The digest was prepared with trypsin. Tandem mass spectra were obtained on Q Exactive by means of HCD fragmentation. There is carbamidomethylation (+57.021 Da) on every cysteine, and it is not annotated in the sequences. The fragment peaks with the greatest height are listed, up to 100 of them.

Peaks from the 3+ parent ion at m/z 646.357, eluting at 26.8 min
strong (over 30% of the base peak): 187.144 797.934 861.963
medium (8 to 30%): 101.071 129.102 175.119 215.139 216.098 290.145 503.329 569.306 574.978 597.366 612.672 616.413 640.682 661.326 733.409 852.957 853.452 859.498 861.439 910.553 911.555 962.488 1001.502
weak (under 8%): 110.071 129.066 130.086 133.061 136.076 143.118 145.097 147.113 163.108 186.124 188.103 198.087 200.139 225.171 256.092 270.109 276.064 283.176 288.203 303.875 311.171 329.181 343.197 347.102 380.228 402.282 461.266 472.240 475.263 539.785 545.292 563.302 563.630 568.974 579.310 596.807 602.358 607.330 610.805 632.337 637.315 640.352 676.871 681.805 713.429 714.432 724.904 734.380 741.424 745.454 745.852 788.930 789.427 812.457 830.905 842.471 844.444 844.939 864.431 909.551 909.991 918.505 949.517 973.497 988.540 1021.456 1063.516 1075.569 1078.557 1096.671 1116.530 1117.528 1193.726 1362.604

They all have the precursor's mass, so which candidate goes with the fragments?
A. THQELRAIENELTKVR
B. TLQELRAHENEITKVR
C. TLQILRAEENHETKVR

TLQELRAHENEITKVR, candidate B. Compare the matched b and y ions: 14 for A, 24 for B and 8 for C.

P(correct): 99%
Fragment assignments: {"y(1)+": 175.119, "y(3)+": 402.282, "y(4)+": 503.329, "y(5)+": 616.413, "y(6)+": 745.454, "y(7)+": 859.498, "y(8)+": 988.540, "y(9)++": 563.302, "y(11)++": 676.871, "y(12)++": 733.409, "y(13)++": 797.934, "y(14)++": 861.963, "y(14)+++": 574.978, "y(15)++": 918.505, "y(15)+++": 612.672, "b(2)+": 215.139, "b(3)+": 343.197, "b(4)+": 472.240, "b(6)+": 741.424, "b(7)+": 812.457, "b(8)+": 949.517, "b(8)++": 475.263, "b(9)+": 1078.557, "b(9)++": 539.785, "b(10)++": 596.807, "b(11)++": 661.326, "y(7)-NH3+": 842.471, "y(12)-NH3++": 724.904, "y(13)-H2O++": 788.930, "y(13)-NH3++": 789.427, "y(14)-H2O++": 852.957, "y(14)-NH3++": 853.452, "y(15)-NH3++": 909.991, "a(2)+": 187.144, "a(6)+": 713.429, "precursor-H2O+++": 640.352, "precursor-NH3+++": 640.682, "imm Q": 101.071, "imm H": 110.071}
Further peaks fit a co-eluting peptide: NTLTQTTENLR, 2+, precursor 645.84. Ions: b(2)+ 216.098, y(2)+ 288.203, b(3)+ 329.181, y(5)+ 632.337, y(7)+ 861.439, y(8)+ 962.488, y(9)+ 1075.569